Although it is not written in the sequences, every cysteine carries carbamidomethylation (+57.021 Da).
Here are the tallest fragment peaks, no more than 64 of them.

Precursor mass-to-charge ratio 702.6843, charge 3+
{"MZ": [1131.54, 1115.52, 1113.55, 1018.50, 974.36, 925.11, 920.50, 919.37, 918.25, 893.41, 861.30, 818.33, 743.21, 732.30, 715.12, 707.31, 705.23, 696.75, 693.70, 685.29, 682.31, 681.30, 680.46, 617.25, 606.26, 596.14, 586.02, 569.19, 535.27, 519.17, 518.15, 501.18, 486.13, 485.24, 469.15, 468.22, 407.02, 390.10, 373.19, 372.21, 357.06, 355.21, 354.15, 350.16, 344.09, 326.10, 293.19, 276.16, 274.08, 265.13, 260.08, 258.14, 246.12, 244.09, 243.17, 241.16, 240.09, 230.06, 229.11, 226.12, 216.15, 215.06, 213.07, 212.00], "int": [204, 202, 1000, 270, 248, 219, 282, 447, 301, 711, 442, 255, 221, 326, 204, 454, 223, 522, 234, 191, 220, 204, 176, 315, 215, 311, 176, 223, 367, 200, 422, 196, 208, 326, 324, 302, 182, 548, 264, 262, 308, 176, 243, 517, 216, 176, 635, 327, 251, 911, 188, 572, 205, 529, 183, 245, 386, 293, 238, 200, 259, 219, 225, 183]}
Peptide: QELDQFKNELEDVKNEK 99%
Formula: C90H144N24O34
Calculated mass: 2105.0277 Da
Intensity explained: 25%
Bonds covered: 8 of 16
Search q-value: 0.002
Protein match: Trifunctional nucleotide phosphoesterase protein YfkN (yfkN, O34313)
Residues: 961-977
Organism: Bacillus subtilis
Measured neutral mass: 2105.031 Da
Order taken from the database: Q1-E2, L3-E9, E16-K17
Fragment ions: a2 = 230.06; y2 = 276.16; b3-NH3 = 354.15; y3 = 390.10; b4-NH3 = 469.15; y4-NH3 = 501.18; y4 = 518.15; b5-H2O = 596.14; y5 = 617.25; parent-H2O+++ = 696.75; y6 = 732.30; b6-H2O = 743.21; y7 = 861.30; y15++ = 925.11; y8 = 974.36

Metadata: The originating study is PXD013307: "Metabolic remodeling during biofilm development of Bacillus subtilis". The sample under study is from Bacillus subtilis subsp. subtilis NCIB 3610 = ATCC 6051 = DSM 10. Proteins were cut into peptides with trypsin. The experiment used HCD for fragmentation. Fragment tolerance: 0.5 m/z.